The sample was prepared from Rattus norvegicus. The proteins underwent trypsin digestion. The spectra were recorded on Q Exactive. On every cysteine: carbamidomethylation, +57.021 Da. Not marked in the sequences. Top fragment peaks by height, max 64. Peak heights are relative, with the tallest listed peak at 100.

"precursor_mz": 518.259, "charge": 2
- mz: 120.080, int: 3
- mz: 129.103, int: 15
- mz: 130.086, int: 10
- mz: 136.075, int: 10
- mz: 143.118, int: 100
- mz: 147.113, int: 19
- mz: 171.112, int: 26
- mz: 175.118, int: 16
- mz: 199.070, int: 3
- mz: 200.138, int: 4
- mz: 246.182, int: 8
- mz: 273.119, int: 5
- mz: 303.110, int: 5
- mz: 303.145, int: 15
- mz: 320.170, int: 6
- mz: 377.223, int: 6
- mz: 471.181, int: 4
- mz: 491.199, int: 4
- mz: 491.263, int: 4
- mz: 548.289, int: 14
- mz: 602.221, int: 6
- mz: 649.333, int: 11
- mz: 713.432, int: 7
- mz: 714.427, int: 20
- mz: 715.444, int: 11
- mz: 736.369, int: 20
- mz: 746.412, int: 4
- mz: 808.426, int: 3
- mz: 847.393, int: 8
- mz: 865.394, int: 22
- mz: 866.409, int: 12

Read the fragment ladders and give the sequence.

Precursor m/z = 518.259, charge = 2+, neutral mass = 1034.503 Da.

The y-ion series, read from the C-terminus, with a start of 19.018 (water plus a proton):
y1 147.113: +128.095 = K
y2 246.182: +99.069 = V
y3 377.223: +131.041 = M
y4 491.263: +114.040 = N
y5 548.289: +57.026 = G
y6 649.333: +101.044 = T
y7 736.369: +87.036 = S
y8 865.394: +129.025 = E
Remainder from the last y ion to MH+: 170.12 = a mass that would fit A + V, or G + L/I

Partial sequence: [gap 170.12]ESTGNMVK.

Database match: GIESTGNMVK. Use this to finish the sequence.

GI weighs 170.106, for the gap of 170.12.
Calculated mass 1034.507 Da; observed 1034.503 Da.

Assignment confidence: confident
Identified fragments: 147.11 -> y1 +K, 246.18 -> y2 +V, 377.22 -> y3 +M, 491.26 -> y4 +N, 548.29 -> y5 +G, 649.33 -> y6 +T, 736.37 -> y7 +S, 865.39 -> y8 +E, 171.11 -> b2 +GI, 129.10 -> y1-H2O, 130.09 -> y1-NH3, 847.39 -> y8-H2O, 143.12 -> a2, 273.12 -> int. TGN, 303.11 -> int. GNM